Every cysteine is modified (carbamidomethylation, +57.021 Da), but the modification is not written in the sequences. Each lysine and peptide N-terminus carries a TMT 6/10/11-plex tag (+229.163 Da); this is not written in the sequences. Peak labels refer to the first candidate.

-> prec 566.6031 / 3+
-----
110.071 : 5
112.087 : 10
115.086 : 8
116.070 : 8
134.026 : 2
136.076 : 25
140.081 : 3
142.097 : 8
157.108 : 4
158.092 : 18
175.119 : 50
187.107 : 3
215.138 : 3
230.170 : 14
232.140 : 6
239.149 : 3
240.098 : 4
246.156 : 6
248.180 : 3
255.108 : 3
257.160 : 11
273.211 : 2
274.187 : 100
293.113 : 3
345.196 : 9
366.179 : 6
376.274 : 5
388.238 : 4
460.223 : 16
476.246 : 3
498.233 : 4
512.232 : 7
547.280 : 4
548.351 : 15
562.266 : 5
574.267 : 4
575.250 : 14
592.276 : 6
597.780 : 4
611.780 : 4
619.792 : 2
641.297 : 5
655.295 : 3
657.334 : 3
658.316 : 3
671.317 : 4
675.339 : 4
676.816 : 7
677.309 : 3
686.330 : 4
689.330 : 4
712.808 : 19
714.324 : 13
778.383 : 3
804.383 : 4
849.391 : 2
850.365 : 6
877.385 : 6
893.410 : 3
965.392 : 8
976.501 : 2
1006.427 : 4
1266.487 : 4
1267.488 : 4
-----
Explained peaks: y1 +R (175.119), y2 +V (274.187), y4 +SD (476.246), y5 +A (547.280), y6 +Q (675.339), y7 +E (804.383), y10 2+ +DRY (619.792), y11 2+ +D (677.309), b1 +D (345.196), b2 +D (460.223), b3 +D (575.250), b4 2+ +R (366.179), b6 2+ +YE (512.232), b8 2+ +QA (611.780), b9 2+ +S (655.295), b10 2+ +D (712.808), y1-H2O (157.108), y1-NH3 (158.092), y2-NH3 (257.160), y6-H2O (657.334), y6-NH3 (658.316), b4-NH3 (714.324), b5-NH3 (877.385), b6-NH3 (1006.427), int YE (293.113), immonium R-NH3 (112.087), immonium Y (136.076), cleaved tag (230.170)
Call: DDDRYEQASDVR
P(correct): 99%
Backbone bonds with an ion: 11 of 11 | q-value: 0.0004 | Stretches of unproven order: none

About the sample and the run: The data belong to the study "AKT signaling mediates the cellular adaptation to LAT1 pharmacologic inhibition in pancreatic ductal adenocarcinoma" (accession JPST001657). Sample: Homo sapiens. Recorded for this sample: strain: MIA PaCa-2; material: cells. The proteins were cleaved with trypsin. The instrument in this experiment was Q Exactive.